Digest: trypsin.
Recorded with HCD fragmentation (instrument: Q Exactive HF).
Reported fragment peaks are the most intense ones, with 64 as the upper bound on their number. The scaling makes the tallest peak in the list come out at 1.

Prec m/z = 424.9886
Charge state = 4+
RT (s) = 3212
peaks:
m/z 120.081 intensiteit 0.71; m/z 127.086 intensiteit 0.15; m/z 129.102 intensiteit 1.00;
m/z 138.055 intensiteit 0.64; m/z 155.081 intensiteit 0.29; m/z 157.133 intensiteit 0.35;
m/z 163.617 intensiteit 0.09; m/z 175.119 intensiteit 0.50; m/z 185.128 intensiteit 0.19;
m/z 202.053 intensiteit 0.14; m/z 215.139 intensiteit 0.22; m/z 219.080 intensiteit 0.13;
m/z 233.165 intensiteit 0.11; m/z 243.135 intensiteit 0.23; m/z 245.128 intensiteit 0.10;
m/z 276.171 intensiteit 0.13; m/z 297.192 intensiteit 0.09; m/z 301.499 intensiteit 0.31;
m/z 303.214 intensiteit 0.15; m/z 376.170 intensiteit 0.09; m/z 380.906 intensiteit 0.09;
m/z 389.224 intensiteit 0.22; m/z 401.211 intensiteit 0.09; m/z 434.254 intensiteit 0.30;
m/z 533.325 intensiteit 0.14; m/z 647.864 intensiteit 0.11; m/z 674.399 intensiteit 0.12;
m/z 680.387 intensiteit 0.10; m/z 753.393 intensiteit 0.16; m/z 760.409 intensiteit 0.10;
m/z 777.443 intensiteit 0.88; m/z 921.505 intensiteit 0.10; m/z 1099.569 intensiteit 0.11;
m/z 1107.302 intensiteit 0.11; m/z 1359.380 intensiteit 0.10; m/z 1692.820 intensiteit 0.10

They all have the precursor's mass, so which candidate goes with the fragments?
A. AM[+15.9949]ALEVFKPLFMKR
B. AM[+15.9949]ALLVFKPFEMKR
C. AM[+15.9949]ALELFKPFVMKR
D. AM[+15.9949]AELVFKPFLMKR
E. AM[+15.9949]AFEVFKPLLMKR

The answer is C, AM[+15.9949]ALELFKPFVMKR. Matching the b and y ions to the spectrum gives 5 for A, 5 for B, 8 for C, 4 for D and 4 for E.

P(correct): 99%
Peak labels: 777.443 (y6), 120.081 (F immonium), 175.119 (y1), 157.133 (internal AL-CO), 434.254 (y3), 155.081 (b2-CH4SO), 243.135 (internal LE), 215.139 (internal LE-CO), 389.224 (y6 2+), 185.128 (internal AL), 753.393 (b13-NH3 2+), 303.214 (y2), 533.325 (y4), 219.080 (b2), 276.171 (internal FK), 680.387 (y5), 245.128 (internal PF)